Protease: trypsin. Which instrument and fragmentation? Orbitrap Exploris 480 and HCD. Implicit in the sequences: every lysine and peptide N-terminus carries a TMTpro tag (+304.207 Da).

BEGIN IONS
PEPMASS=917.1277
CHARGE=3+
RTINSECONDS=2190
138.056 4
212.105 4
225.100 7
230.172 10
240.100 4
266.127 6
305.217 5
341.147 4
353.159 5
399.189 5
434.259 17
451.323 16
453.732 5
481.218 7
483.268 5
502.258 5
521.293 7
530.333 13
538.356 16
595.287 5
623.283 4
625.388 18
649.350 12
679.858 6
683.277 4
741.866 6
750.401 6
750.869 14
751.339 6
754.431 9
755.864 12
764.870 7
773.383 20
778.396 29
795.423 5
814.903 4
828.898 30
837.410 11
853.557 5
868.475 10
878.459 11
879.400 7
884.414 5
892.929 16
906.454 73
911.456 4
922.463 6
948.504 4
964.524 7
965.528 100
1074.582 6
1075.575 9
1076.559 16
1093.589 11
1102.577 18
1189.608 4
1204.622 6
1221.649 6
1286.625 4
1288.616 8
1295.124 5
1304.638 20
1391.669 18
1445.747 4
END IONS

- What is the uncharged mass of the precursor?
  The value is 2748.361 Da, the product of (m/z − 1.00728) and 3.

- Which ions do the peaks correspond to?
  * 212.105 = int PN
* 225.100 = int SH
* 266.127 = int HQ
* 305.217 = intact tag
* 341.147 = int PNE
* 353.159 = int SHQ
* 399.189 = int PVSD
* 434.259 = b1
* 451.323 = y1
* 481.218 = int SHQQ
* 483.268 = y6(2+)
* 521.293 = b2
* 538.356 = y2
* 623.283 = int PVSDSH
* 625.388 = y3
* 649.350 = b3
* 679.858 = y9(2+)
* 750.401 = a4
* 754.431 = y4
* 755.864 = b11-18(2+)
* 764.870 = b11(2+)
* 778.396 = b4
* 828.898 = b12(2+)
* 868.475 = y5
* 878.459 = a5
* 884.414 = b13-17(2+)
* 892.929 = b13(2+)
* 906.454 = b5
* 911.456 = prec-17(3+)
* 922.463 = y14(2+)
* 948.504 = y6-17
* 965.528 = y6
* 1074.582 = a7
* 1075.575 = y7-18
* 1076.559 = y7-17
* 1093.589 = y7
* 1102.577 = b7
* 1189.608 = b8
* 1204.622 = y8-17
* 1221.649 = y8
* 1286.625 = b9-18
* 1304.638 = b9
* 1391.669 = b10
* 1445.747 = y10

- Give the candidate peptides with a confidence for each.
  ESQEQPVSDSHQQPNESSK
Confidence in the match: very strong, 99%

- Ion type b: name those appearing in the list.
  b1, b2, b3, b4, b5, b7, b8, b9, b10, b11, b12 and b13.